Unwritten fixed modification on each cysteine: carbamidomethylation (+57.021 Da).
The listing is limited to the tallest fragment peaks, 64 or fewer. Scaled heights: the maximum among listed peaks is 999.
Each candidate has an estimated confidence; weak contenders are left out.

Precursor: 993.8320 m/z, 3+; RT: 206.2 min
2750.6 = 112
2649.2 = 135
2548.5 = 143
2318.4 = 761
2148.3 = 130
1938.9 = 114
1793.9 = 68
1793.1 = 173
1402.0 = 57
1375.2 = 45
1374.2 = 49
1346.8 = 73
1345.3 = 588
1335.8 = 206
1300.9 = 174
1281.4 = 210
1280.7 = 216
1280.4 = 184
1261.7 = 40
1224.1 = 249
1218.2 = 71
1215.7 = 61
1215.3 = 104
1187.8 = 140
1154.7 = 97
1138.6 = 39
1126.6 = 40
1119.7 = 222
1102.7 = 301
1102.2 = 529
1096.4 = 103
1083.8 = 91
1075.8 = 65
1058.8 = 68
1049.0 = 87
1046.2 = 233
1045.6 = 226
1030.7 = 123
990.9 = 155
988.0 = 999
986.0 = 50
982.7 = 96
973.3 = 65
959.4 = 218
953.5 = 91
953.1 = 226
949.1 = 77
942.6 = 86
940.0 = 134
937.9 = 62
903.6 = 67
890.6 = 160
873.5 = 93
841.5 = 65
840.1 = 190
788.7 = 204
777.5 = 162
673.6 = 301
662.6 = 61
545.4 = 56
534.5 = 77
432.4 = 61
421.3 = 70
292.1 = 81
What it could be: unknown
Measured neutral mass: 2978.474 Da

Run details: The material is from Desulfonema limicola str. Jadebusen. Recorded for this sample: strain: Jadebusen; material: cells; extract: whole-cell urea/thiourea lysate, tryptic in-solution digest (shotgun). The proteins were cleaved with trypsin. Measured on Bruker Daltonics amaZon series. Fragments were measured at unit resolution, so match them within 0.5 m/z.